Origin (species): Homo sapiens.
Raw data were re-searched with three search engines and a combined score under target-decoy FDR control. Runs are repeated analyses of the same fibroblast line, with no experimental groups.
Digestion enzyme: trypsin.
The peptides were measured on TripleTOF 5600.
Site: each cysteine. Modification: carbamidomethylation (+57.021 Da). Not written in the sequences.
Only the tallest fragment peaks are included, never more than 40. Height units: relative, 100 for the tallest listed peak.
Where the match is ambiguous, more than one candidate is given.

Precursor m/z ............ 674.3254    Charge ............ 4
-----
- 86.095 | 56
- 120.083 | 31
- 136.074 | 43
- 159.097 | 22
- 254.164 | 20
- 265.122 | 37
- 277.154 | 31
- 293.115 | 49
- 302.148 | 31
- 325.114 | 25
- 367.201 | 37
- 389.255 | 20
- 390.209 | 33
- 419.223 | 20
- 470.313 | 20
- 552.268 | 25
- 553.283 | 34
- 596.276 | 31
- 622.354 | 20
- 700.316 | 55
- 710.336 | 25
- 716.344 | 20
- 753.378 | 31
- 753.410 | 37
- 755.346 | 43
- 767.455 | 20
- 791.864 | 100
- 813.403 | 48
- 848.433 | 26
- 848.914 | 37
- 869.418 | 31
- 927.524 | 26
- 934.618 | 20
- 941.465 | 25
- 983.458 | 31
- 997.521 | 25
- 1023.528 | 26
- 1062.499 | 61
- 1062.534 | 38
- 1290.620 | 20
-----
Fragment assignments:
mz,ion
367.20,y3
1062.50,y10
596.28,y11 2+
1290.62,y12
710.34,y13 2+
791.86,y14 2+
941.47,y16 2+
700.32,b6
813.40,b7
86.10,imm. L/I
136.07,imm. Y
First choice: NVEDIELWLYEVEGHLASDDYGK 0.90
PTMs: none; Calculated monoisotopic mass: 2693.2497 Da; Error: +8.5 ppm; Explained intensity: 38%; Source protein: Spectrin alpha chain, non-erythrocytic 1 (SPTAN1, Q13813); Residues: 686-708; Taxon: Homo sapiens